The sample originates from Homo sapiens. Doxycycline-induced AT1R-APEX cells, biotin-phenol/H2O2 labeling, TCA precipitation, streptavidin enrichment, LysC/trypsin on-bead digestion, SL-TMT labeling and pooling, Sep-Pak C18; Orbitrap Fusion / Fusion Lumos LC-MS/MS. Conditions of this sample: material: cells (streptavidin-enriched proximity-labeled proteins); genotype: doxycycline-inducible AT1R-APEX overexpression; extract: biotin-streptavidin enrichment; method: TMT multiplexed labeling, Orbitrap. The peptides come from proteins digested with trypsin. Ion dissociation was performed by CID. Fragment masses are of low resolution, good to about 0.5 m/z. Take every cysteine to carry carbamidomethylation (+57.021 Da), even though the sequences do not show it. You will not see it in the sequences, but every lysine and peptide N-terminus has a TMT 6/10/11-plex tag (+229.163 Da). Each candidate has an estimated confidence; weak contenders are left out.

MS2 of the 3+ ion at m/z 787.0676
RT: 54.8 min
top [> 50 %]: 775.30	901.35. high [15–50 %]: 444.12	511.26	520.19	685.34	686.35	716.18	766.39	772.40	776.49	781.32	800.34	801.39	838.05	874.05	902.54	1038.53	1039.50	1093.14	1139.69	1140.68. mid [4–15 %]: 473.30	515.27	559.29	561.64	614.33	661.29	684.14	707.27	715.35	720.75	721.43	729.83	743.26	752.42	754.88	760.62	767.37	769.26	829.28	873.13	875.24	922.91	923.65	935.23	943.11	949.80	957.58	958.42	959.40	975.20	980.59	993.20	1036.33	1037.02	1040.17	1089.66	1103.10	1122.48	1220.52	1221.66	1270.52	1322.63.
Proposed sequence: VN[Deamidated]DTDVTNMTHTDAVNLLR
ID confidence: 98%
Mods: deamidation on N2 | Elemental formula: C95[13C]4H164N27[15N]O36S | Theoretical neutral mass: 2358.1688 Da | Explained intensity: 53% | Cleavages seen: 15 of 18 | Species: Homo sapiens | Observed mass: 2358.181 Da
Fragment ions: b5 (775.30), y8 (901.35), y9 (1038.53), prec-H2O(3+) (781.32), y8 iso1 (902.54), b2 (444.12), y7 (800.34), y6 (685.34), b13(2+) (838.05), y9 iso1 (1039.50), y9(2+) (520.19), b5 iso1 (776.49), y10 (1139.69), b18(2+) (1093.14), y17(2+) or b7-NH3 (958.42), b11(2+) (729.83), b17(2+) (1036.33), y4 (515.27), b15(2+) (922.91), b7 (975.20), b3 (559.29), y13(2+) (743.26), b10(2+) (661.29), b9 (1220.52), y5 (614.33), y11 (1270.52), b11-H2O(2+) (720.75), y10-NH3 (1122.48)